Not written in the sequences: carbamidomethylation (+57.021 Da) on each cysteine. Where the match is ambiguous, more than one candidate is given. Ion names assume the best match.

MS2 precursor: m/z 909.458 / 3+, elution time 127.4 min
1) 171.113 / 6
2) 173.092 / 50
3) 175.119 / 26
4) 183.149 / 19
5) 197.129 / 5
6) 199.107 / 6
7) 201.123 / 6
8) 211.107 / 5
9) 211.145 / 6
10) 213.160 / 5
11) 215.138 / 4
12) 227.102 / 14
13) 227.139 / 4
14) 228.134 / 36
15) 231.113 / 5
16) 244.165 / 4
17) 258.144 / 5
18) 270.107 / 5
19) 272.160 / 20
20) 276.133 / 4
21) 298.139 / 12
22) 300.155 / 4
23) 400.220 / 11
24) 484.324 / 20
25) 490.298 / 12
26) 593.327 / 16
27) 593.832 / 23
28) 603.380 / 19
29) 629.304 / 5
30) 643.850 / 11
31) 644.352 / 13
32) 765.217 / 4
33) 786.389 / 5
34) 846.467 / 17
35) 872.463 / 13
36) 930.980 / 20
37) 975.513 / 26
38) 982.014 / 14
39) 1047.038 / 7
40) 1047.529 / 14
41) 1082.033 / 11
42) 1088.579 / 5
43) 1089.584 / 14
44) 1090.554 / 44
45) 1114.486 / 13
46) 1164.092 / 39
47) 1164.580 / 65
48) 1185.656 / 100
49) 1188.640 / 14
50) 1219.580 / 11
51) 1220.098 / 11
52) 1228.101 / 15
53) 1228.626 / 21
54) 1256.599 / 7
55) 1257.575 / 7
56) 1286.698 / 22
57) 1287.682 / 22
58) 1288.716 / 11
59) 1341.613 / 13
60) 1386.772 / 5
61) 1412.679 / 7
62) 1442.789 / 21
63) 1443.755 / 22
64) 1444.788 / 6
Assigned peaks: y1 +R at 175.119, y4 +TTI at 490.298, y5 +L at 603.380, y7 +NE at 846.467, y8 +E at 975.513, y10 +PL at 1185.656, y10²⁺ at 593.327, y11 +T at 1286.698, y11²⁺ at 643.850, y13 +GV at 1442.789, y17²⁺ at 930.980, y19²⁺ +MT at 1047.038, y20²⁺ +S at 1090.554, y21²⁺ +F at 1164.092, y22²⁺ +Q at 1228.101, b2 +TA at 173.092, b3 +V at 272.160, b4 +Q at 400.220, b10 at 1114.486, b13 +AVG at 1341.613, y20-NH3²⁺ at 1082.033, a3 at 244.165, int(AV) at 171.113, int(PL-CO) at 183.149, int(LT-H2O) at 197.129, int(TP) at 199.107, int(VT) at 201.123, int(PL) at 211.145, int(LT) at 215.138, int(VQ) at 228.134, int(GVT) at 258.144, int(QF) at 276.133, y10²⁺+i at 593.832, y11²⁺+i at 644.352
Proposed peptide: TAVQFSMTPEAVGVTPLENELTTIR, carrying a sodium ion in place of a proton (+21.982 Da) at an undetermined site
Estimated confidence: probable
Protein match: Uncharacterized protein (SPO1751, Q5LSL6)

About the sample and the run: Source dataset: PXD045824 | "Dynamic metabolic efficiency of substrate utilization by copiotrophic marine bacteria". The study's record names Alteromonas macleodii and Ruegeria pomeroyi DSS-3. The sample: strain: DSS-3; material: cells; medium: acetate. Peptides were generated by digestion with trypsin. Mass spectrometer: Orbitrap Fusion.